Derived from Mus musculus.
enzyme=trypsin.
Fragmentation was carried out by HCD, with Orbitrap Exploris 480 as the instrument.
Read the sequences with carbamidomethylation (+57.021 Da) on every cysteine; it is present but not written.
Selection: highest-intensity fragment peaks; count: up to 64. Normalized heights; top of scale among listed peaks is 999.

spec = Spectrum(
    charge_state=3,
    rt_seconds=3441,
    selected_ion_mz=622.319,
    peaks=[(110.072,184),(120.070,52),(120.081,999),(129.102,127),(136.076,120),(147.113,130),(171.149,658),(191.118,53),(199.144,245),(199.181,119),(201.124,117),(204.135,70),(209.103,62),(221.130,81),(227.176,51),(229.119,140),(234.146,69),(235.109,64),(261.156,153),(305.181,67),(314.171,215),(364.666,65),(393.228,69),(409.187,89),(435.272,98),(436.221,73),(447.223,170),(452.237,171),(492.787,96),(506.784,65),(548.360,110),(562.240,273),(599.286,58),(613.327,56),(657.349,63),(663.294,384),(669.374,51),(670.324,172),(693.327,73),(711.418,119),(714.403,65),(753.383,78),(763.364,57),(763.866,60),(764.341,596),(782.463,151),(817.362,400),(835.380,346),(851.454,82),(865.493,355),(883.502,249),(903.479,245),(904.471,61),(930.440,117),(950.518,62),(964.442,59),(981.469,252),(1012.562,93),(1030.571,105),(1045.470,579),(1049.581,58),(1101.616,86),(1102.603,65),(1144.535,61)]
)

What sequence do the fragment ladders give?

The neutral mass calculated from the precursor m/z 622.319 and charge 3+ is 1863.935 Da.

Starting from water plus a proton (19.018), the y series reads from the C-terminus:
y1 147.113: +128.095 = K
y2 204.135: +57.022 = G
y3 261.156: +57.021 = G
y ion 447.223: +186.067 = maybe W, or A + D, or E + G; order not shown
y ion 663.294: +216.071 = maybe D + T, or E + S; order not shown
y ion 764.341: +101.047 = T
y ion 835.380: +71.039 = A
From the final y ion to the full peptide (MH+): 1029.56 = residues left unassigned

b series, reading in from the N-terminus, initial value a proton (1.007):
b2 227.176: +226.169 = possibly L/I + L/I
b4 435.272: +208.096 = maybe A + H; order not shown
b5 548.360: +113.088 = L/I
b6 711.418: +163.058 = Y
b7 782.463: +71.045 = A
b8 883.502: +101.039 = T
b9 1030.571: +147.069 = F
b10 1101.616: +71.045 = A

From these steps alone: (226.169 Da)(208.096 Da)LYATFAT(216.071 Da)(186.067 Da)GGK. Each L may be isoleucine.

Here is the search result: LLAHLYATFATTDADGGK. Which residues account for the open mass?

- LL: calculated 226.168, observed 226.169
- AH: calculated 208.096, observed 208.096
- TD: calculated 216.075, observed 216.071
- AD: calculated 186.064, observed 186.067
The whole peptide comes to 1863.937 Da, against 1863.935 measured.

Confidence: near certain, 99%
Peak assignments: 110.072: imm H | 120.081: imm F | 129.102: y1-H2O+ | 136.076: imm Y | 147.113: y1+ | 199.181: a2+ | 204.135: y2+ | 209.103: internal AH | 227.176: b2+ | 235.109: internal YA | 261.156: y3+ | 409.187: y9-H2O++ | 435.272: b4+ | 447.223: y5+ | 506.784: b9-H2O++ | 548.360: b5+ | 663.294: y7+ | 711.418: b6+ | 764.341: y8+ | 782.463: b7+ | 817.362: y9-H2O+ | 835.380: y9+ | 865.493: b8-H2O+ | 883.502: b8+ | 964.442: y10-H2O+ | 1012.562: b9-H2O+ | 1030.571: b9+ | 1101.616: b10+